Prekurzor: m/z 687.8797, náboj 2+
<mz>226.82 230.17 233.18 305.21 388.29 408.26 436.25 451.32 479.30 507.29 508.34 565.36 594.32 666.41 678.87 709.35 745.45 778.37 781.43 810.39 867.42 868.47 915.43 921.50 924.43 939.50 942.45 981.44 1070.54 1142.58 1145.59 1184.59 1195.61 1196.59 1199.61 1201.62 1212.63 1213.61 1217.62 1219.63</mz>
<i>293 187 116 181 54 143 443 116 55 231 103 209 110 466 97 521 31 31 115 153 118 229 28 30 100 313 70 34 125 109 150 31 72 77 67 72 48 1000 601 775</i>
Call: [+304.2071]-MASDTGGK[+304.2071]
Certainty: 0.99
Formula: C45[13C]14H101N11[15N]4O19S | Calculated mass: 1373.7470 Da | Matched intensity: 48% | Bonds covered: 7 of 7 | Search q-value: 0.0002 | Protein match: VWFA domain-containing protein (batA, Q6MJI3) | Taxon: Bdellovibrio bacteriovorus | Measured neutral mass: 1373.745 Da | Order taken from the database: none
Fragment annotation: 451.32 y1; 508.34 y2; 565.36 y3; 666.41 y4; 781.43 y5; 868.47 y6; 939.50 y7; 436.25 b1; 507.29 b2; 594.32 b3; 709.35 b4; 810.39 b5; 867.42 b6; 924.43 b7; 921.50 y7-H2O; 408.26 a1; 479.30 a2; 678.87 parent-H2O²⁺; 305.21 cleaved tag

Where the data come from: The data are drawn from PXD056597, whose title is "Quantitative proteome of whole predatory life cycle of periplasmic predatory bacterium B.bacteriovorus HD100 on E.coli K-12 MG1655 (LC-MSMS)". The sample originates from Bdellovibrio bacteriovorus HD100. The enzyme used for digestion was trypsin. Instrument for these spectra: Orbitrap Fusion Lumos.